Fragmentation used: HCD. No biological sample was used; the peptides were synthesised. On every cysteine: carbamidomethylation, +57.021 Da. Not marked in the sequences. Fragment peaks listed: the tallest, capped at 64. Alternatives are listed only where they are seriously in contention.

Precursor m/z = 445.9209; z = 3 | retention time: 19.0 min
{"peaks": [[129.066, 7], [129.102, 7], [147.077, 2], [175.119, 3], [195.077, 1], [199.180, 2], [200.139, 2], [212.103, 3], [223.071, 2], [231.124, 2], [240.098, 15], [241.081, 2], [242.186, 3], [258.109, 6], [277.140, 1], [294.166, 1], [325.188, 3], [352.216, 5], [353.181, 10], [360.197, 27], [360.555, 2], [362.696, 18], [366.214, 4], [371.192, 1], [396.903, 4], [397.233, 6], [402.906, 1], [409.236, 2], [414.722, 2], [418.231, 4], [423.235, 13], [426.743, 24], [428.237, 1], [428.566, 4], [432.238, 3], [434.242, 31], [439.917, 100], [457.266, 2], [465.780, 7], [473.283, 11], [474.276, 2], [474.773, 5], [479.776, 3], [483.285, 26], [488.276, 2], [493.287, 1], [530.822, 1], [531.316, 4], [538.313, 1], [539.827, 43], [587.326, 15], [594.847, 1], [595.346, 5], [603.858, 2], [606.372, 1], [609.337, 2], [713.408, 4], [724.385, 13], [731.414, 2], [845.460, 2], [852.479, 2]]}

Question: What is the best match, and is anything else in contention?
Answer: EQLLKHNIGQR (0.99)

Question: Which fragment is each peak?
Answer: y1 (175.119), y3 (360.197), y4 (473.283), y5 (587.326), y5(2+) (294.166), y6 (724.385), y6(2+) (362.696), y7 (852.479), y7(2+) (426.743), y8(2+) (483.285), y9(2+) (539.827), y10(2+) (603.858), y10(3+) (402.906), b2 (258.109), b3 (371.192), b7(2+) (432.238), y7-NH3(2+) (418.231), y8-NH3(2+) (474.773), y9-NH3(2+) (531.316), b2-H2O (240.098), b2-NH3 (241.081), b3-H2O (353.181), b5-NH3 (595.346), b6-H2O (731.414), b6-H2O(2+) (366.214), b7-H2O (845.460), b7-H2O(2+) (423.235), b8-H2O(2+) (479.776), precursor-H2O(3+) (439.917), int. LK (242.186), int. LKHN (493.287)